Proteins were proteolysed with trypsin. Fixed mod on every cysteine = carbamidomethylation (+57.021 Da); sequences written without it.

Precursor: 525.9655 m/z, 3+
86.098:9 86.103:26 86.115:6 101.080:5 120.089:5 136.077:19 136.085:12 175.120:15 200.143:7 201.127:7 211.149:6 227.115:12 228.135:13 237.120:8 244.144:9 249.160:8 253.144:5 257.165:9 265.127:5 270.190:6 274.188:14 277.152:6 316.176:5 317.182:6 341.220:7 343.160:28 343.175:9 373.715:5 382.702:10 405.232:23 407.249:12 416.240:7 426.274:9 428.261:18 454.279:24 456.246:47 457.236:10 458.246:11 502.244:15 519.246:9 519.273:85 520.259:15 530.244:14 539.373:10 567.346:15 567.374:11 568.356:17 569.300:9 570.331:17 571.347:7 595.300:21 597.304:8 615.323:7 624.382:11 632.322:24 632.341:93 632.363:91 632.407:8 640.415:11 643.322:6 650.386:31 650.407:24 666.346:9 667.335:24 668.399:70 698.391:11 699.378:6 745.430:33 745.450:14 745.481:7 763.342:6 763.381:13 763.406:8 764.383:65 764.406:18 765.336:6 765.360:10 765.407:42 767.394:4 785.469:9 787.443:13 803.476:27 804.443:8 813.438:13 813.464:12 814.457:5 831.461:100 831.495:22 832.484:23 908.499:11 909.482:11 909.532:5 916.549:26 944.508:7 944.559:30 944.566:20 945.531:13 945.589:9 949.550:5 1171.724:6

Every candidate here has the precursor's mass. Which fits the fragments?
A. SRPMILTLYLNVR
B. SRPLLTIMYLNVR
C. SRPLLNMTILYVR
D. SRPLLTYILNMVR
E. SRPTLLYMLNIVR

Candidate D. Series b and y, matched ions: 4 for A, 6 for B, 5 for C, 13 for D and 8 for E.

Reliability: secure, 99%
What each peak is: 175.120 (y1), 274.188 (y2), 405.232 (y3), 519.273 (y4), 632.363 (y5), 745.430 (y6), 908.499 (y7), 244.144 (b2), 454.279 (b4), 668.399 (b6), 831.461 (b7), 416.240 (b7²⁺), 944.559 (b8), 257.165 (y2-NH3), 502.244 (y4-NH3), 615.323 (y5-NH3), 227.115 (b2-NH3), 650.407 (b6-H2O), 813.464 (b7-H2O), 814.457 (b7-NH3), 640.415 (a6), 803.476 (a7), 341.220 (internal ILN), 458.246 (internal LNMV), 86.098 (immonium L/I), 136.077 (immonium Y)